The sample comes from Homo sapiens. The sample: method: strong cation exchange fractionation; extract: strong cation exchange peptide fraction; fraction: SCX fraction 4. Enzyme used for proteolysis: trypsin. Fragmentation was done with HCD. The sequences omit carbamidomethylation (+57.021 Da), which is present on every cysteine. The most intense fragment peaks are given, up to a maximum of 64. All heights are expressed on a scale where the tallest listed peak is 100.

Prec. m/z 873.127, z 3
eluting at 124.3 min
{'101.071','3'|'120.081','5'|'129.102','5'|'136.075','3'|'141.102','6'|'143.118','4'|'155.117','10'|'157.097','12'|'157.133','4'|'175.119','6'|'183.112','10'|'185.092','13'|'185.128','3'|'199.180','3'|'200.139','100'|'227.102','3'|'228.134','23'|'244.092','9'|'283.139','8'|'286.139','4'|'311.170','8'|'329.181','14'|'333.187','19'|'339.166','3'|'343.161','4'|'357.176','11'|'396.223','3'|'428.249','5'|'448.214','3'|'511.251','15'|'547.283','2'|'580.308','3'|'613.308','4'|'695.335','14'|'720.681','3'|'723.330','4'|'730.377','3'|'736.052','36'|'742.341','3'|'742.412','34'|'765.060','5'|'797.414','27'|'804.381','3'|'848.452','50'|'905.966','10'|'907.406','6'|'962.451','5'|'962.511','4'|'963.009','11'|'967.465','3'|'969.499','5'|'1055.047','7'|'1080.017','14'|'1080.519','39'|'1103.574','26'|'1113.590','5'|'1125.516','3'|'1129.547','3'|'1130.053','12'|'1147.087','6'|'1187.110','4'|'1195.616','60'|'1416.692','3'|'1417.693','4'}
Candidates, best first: {"NIPSPGQLDPDTRIPVINLEDGTR": "very strong"}
Modifications: none | Calculated monoisotopic mass: 2616.3507 Da | Explained intensity: 63% | Backbone bonds with an ion: 13 of 23
Peak labels: 101.071 (imm(Q)) | 157.097 (internal PS-CO) | 175.119 (y1) | 185.092 (internal PS) | 200.139 (a2) | 228.134 (b2) | 283.139 (internal PGQ) | 333.187 (y3) | 339.166 (internal PSPG) | 357.176 (internal QLD) | 396.223 (internal PGQL) | 448.214 (y4) | 511.251 (internal PGQLD) | 580.308 (internal PSPGQL) | 742.412 (y13^2) | 765.060 (y21^3) | 797.414 (y22^3) | 804.381 (y7) | 848.452 (y15^2) | 905.966 (y16^2) | 962.511 (y17^2) | 1055.047 (y19^2) | 1103.574 (y20^2) | 1113.590 (y10) | 1147.087 (y21^2) | 1187.110 (y22-NH3^2) | 1195.616 (y22^2)